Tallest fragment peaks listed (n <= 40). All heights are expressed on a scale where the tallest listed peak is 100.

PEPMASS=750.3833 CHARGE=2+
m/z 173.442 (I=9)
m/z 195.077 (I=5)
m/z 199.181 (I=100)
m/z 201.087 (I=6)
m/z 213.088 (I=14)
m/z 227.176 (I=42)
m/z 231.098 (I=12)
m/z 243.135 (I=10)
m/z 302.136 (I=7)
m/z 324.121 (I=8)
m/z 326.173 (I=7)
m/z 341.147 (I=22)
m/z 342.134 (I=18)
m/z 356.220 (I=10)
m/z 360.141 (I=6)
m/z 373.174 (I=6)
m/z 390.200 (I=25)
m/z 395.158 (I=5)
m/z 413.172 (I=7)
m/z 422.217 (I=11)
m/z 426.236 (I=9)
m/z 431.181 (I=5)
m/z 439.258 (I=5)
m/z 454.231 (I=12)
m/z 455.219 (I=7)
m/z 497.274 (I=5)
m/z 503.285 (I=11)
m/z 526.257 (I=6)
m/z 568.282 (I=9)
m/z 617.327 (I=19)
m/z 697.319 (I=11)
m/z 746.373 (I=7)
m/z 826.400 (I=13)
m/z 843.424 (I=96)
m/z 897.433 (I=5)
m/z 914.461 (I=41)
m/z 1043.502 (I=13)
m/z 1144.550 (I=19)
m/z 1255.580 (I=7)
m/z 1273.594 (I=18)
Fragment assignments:
ion	m/z
y3 +NEK	390.20
y4 +I	503.29
y5 +N	617.33
y6 +E	746.37
y7 +P	843.42
y7^2	422.22
y8 +A	914.46
y9 +E	1043.50
y10 +T	1144.55
y11 +E	1273.59
b2 +LI	227.18
b3 +E	356.22
y3-NH3	373.17
y7-NH3	826.40
y8-NH3	897.43
y11-H2O	1255.58
b4-H2O	439.26
a2	199.18
int(EA)	201.09
int(ET-H2O)	213.09
int(ET)	231.10
int(IE)	243.14
int(TEA)	302.14
int(PEN)	341.15
int(ETE)	360.14
int(ETEA)	431.18
int(PENI)	454.23
int(PENINE)	697.32
Peptide candidates:
1) LIETEAPENINEK (very high)
Molecular formula: C64H106N16O25 | Monoisotopic mass: 1498.7515 Da | Error: +0.4 ppm | Explained intensity: 86% | Bonds covered: 9 of 12 | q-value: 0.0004 | Protein's organism: Fusobacterium nucleatum | Stretches of unproven order: N11-K13

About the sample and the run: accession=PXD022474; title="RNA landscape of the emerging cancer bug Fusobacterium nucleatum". The origin of the sample is Fusobacterium nucleatum subsp. nucleatum ATCC 23726. Sample details: strain: ATCC 23726. Digestion was done with trypsin. The measurements used Orbitrap Fusion as the mass spectrometer and HCD for fragmentation.